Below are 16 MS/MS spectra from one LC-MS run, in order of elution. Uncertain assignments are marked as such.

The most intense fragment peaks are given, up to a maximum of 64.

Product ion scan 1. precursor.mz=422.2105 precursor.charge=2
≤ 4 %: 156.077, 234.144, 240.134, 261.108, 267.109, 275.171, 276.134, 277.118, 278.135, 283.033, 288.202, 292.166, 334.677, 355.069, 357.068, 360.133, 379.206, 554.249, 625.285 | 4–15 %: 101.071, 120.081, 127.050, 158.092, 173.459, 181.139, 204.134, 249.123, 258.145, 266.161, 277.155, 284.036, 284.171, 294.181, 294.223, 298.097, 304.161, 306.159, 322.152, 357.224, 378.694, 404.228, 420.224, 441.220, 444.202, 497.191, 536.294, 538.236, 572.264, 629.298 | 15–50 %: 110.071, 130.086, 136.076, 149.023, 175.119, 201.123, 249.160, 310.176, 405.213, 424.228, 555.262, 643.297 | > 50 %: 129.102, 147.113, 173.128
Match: SLAQC(cam)HK
Conf.: strong
Mods: carbamidomethylation on C5
Bond coverage: 6 of 6
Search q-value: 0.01
Residues whose order the peaks leave open: none
Peak assignments:
101.071  imm. Q
110.071  imm. H
129.102  y1-H2O
130.086  y1-NH3
147.113  y1
173.128  a2
201.123  b2
266.161  y2-H2O
284.171  y2
298.097  C(cam)H internal
322.152  y5++
360.133  AQC(cam) internal
378.694  y6++
444.202  y3
497.191  AQC(cam)H internal
554.249  y4-H2O
572.264  y4
643.297  y5

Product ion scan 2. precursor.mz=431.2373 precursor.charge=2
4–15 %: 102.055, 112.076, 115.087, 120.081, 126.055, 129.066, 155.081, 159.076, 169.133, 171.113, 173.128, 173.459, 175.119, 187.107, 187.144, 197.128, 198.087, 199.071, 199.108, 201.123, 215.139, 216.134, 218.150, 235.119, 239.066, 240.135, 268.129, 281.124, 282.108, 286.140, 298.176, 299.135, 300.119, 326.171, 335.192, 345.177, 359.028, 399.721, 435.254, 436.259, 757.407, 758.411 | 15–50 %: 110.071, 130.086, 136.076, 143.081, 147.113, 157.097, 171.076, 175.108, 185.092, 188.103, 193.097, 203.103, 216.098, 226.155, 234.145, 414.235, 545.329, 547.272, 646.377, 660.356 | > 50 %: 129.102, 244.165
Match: NTTIPTSK
Conf.: strong
Mods: none
Bond coverage: 5 of 7
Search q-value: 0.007
Residues whose order the peaks leave open: N1-T2, I4-P5
Peak assignments:
129.102  y1-H2O
130.086  y1-NH3
147.113  y1
188.103  a2
198.087  b2-H2O
199.071  b2-NH3
216.098  b2
216.134  y2-H2O
234.145  y2
268.129  PTS-H2O internal
286.140  PTS internal
299.135  b3-H2O
300.119  b3-NH3
335.192  y3
414.235  y4-H2O
545.329  y5
646.377  y6

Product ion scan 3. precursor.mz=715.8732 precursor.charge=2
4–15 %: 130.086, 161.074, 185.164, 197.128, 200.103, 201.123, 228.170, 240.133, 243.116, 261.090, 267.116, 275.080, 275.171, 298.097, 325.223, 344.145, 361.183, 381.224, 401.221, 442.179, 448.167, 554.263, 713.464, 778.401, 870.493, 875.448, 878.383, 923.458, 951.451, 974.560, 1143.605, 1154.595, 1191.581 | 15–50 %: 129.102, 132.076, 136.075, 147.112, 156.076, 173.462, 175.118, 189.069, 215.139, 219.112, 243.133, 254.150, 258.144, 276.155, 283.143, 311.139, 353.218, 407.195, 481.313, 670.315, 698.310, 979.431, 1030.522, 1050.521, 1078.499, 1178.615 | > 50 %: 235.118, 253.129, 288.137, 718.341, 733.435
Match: not identified

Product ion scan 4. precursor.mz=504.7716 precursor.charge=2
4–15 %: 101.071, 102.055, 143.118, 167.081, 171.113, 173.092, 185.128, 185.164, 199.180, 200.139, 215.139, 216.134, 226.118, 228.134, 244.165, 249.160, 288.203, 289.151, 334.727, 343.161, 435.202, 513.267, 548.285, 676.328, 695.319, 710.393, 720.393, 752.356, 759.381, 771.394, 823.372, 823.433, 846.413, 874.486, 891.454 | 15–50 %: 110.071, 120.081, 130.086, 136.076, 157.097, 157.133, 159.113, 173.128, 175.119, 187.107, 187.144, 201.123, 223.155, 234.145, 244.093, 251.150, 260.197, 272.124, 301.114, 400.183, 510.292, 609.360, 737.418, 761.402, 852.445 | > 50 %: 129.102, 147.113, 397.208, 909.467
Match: VGDINSYLK
Conf.: weak
Other possibilities: VGDINSYIK (weak)
Peak assignments for the first candidate:
129.102  a2
130.086  y1-NH3
136.076  imm. Y
147.113  y1
157.097  b2
260.197  y2
272.124  b3
343.161  DIN internal
400.183  GDIN internal
510.292  y4
720.393  y6-NH3
737.418  y6
852.445  y7
891.454  y8-H2O
909.467  y8

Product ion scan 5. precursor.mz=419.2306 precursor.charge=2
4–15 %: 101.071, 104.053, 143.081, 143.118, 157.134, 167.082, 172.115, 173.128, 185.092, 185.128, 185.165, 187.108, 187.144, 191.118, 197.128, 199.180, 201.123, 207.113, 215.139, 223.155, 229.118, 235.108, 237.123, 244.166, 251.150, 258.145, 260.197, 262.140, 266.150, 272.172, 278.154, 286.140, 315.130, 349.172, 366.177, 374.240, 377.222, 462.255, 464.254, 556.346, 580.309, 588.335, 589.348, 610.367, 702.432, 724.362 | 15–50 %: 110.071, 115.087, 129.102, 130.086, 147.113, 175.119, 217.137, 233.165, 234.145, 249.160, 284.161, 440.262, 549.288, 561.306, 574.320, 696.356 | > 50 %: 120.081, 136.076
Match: IYPSVMK
Conf.: strong
Mods: none
Bond coverage: 5 of 6
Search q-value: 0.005
Residues whose order the peaks leave open: I1-Y2
Peak assignments:
104.053  imm. M
129.102  y1-H2O
130.086  y1-NH3
136.076  imm. Y
147.113  y1
249.160  a2
266.150  PSV-H2O internal
278.154  y2
284.161  PSV internal
377.222  y3
464.254  y4
561.306  y5

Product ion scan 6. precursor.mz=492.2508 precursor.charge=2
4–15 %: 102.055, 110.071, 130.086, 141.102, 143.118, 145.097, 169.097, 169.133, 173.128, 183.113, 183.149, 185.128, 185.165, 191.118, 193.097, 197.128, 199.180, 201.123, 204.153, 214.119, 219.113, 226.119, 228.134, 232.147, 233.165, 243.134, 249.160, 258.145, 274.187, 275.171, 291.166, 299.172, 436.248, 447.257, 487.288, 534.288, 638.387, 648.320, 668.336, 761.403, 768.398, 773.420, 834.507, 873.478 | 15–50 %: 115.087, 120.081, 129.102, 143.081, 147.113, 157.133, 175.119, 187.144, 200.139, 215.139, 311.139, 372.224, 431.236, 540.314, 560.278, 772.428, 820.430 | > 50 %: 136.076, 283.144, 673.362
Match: no peptide assigned

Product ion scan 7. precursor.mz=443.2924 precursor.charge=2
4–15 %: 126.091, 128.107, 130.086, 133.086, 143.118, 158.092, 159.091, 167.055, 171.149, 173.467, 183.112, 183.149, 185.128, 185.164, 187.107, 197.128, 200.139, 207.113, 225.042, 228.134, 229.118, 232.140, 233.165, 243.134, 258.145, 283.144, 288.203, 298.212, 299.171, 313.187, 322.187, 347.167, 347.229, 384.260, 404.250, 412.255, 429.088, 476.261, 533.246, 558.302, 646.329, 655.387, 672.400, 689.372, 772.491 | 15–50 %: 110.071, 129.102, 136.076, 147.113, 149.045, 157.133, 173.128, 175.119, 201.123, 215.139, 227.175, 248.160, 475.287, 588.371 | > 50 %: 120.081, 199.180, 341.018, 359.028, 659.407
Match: LLALAGVTK
Conf.: very strong
Mods: none
Bond coverage: 8 of 8
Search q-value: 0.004
Residues whose order the peaks leave open: none
Peak assignments:
129.102  y1-H2O
130.086  y1-NH3
147.113  y1
199.180  a2
227.175  b2
228.134  AGV internal
248.160  y2
258.145  GVT internal
298.212  b3
313.187  ALAG internal
347.229  y3
404.250  y4
475.287  y5
588.371  y6
659.407  y7
772.491  y8

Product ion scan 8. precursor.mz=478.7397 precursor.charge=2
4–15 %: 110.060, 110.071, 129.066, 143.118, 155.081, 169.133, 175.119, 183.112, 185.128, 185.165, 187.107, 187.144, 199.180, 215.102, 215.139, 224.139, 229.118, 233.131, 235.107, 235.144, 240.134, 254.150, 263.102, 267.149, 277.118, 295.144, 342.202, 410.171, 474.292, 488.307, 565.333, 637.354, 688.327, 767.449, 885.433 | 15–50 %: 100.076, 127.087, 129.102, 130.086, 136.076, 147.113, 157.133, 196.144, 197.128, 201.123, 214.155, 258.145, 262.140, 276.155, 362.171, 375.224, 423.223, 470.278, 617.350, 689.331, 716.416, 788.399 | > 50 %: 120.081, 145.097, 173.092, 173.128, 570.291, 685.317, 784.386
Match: ATVDFFEK
Conf.: very strong
Mods: none
Bond coverage: 7 of 7
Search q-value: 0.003
Residues whose order the peaks leave open: none
Peak assignments:
120.081  imm. F
129.102  y1-H2O
130.086  y1-NH3
145.097  a2
147.113  y1
155.081  b2-H2O
173.092  b2
173.128  TV-CO internal
183.112  TV-H2O internal
187.107  VD-CO internal
201.123  TV internal
215.102  VD internal
235.107  DF-CO internal
254.150  b3-H2O
258.145  y2-H2O
263.102  DF internal
267.149  FF-CO internal
276.155  y2
277.118  FE internal
295.144  FF internal
362.171  VDF internal
410.171  DFF internal
423.223  y3
570.291  y4
685.317  y5
784.386  y6
885.433  y7

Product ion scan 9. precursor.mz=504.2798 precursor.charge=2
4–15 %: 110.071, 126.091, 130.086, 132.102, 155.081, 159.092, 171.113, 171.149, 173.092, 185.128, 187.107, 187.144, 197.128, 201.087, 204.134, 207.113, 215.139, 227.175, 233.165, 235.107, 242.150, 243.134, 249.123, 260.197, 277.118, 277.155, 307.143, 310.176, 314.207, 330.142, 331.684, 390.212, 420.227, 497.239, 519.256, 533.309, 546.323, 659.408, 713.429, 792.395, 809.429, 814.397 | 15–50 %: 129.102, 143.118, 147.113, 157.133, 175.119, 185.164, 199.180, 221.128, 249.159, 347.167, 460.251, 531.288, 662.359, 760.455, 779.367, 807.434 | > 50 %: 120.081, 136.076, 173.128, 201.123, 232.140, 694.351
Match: unknown

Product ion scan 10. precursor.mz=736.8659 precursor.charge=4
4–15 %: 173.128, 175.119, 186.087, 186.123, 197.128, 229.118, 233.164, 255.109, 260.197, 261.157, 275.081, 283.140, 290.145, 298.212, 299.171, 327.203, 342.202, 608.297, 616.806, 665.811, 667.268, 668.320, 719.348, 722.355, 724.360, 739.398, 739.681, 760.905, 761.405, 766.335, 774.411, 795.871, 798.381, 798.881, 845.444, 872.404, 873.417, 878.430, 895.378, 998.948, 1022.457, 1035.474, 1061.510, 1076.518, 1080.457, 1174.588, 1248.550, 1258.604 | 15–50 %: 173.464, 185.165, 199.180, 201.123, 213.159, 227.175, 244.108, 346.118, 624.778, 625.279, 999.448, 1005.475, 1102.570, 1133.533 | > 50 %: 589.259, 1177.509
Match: C(cam)NALGKPVITATQM(ox)LDSMQENPRPTR
Conf.: strong
Mods: carbamidomethylation on C1 and oxidation on M14
Bond coverage: 7 of 25
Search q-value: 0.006
Residues whose order the peaks leave open: C1-N2, L4-Q13, S17-T25
Peak assignments:
175.119  y1
275.081  b2
346.118  b3
608.297  y10++
665.811  y11++
722.355  y12++
795.871  y13++

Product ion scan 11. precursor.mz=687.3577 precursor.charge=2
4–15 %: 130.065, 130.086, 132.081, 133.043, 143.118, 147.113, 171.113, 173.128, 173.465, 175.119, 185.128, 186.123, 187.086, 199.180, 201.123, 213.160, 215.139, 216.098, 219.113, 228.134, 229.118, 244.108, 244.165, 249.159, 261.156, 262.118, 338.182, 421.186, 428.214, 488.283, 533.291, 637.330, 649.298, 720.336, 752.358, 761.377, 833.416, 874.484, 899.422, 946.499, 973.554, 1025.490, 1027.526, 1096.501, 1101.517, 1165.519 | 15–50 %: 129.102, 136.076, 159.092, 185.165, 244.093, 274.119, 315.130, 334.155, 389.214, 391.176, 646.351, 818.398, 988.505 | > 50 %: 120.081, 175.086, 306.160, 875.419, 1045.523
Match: unassigned

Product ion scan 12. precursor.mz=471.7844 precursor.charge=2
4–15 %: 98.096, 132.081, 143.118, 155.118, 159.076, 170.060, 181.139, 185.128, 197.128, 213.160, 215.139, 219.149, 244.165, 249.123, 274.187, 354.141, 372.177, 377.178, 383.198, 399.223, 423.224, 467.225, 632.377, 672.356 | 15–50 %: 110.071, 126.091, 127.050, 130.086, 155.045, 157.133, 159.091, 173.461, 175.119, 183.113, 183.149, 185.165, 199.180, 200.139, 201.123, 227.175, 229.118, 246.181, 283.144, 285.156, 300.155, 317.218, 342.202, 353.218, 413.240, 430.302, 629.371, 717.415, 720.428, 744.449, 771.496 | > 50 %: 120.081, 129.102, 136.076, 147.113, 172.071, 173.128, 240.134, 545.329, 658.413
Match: NGILDLGIK
Conf.: weak
Other possibilities: NIGLDLGIK (very weak); NIGIDLGIK (very weak)
Peak assignments for the first candidate:
129.102  y1-H2O
130.086  y1-NH3
147.113  y1
155.045  b2-NH3
172.071  b2
285.156  b3
317.218  y3
342.202  ILD internal
399.223  GILD internal
430.302  y4
545.329  y5
658.413  y6
771.496  y7

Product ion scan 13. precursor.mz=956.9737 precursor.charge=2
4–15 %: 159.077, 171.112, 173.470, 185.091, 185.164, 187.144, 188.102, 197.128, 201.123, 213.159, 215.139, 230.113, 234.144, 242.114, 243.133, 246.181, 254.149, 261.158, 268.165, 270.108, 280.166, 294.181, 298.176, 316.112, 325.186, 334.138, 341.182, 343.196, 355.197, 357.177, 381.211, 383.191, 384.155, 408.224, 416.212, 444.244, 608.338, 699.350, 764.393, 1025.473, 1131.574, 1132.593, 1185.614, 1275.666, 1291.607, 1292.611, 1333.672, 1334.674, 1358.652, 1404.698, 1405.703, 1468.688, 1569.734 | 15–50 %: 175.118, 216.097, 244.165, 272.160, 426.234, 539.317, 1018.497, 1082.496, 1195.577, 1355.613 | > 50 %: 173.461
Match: unknown

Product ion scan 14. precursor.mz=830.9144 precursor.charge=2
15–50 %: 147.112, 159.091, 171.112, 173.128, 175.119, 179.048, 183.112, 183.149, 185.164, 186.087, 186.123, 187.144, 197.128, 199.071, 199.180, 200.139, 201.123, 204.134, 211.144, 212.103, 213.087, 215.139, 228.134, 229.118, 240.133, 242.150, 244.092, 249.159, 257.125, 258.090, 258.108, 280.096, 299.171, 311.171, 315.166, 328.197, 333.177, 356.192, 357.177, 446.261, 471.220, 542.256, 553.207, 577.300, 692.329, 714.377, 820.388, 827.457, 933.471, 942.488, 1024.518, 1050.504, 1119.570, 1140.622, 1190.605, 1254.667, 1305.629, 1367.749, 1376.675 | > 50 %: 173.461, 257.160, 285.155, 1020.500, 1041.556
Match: not identified

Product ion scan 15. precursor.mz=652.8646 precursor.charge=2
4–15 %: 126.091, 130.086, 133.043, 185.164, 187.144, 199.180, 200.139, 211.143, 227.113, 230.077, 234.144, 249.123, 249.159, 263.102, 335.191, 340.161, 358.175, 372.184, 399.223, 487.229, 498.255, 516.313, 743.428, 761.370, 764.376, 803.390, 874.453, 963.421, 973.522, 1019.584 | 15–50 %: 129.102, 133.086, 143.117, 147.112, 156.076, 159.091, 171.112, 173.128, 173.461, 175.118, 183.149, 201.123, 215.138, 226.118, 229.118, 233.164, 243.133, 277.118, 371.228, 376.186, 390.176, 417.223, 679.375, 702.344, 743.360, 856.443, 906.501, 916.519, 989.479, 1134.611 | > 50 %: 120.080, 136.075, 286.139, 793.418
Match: GIDIALFAGGAATK
Conf.: weak
Peak assignments:
120.080  imm. F
129.102  y1-H2O
130.086  y1-NH3
143.117  a2
147.112  y1
171.112  b2
286.139  b3
371.228  a4
399.223  b4
906.501  y10
1019.584  y11
1134.611  y12
Probable co-eluting peptide: NDGVDFVLEC(cam)TGFYTSK (3+, m/z 651.30): b2 230.077, y2 234.144, y3 335.191, y4 498.255, y6 702.344, y7 803.390, y8 963.421

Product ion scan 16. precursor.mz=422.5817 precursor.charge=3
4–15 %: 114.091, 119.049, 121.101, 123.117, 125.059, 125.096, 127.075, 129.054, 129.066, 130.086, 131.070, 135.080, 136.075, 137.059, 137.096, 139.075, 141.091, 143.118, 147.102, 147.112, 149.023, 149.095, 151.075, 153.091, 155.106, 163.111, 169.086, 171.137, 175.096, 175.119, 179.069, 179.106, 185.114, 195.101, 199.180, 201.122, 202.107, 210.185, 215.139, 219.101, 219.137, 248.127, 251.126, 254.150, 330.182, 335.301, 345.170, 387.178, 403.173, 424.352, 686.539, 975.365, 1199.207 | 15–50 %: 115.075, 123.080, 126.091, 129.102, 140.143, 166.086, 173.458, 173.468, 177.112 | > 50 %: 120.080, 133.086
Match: none found

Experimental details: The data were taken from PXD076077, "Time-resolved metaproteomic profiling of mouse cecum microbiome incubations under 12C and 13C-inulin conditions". Proteins were digested with trypsin. Instrument used: Orbitrap Fusion. Fragmentation used: HCD.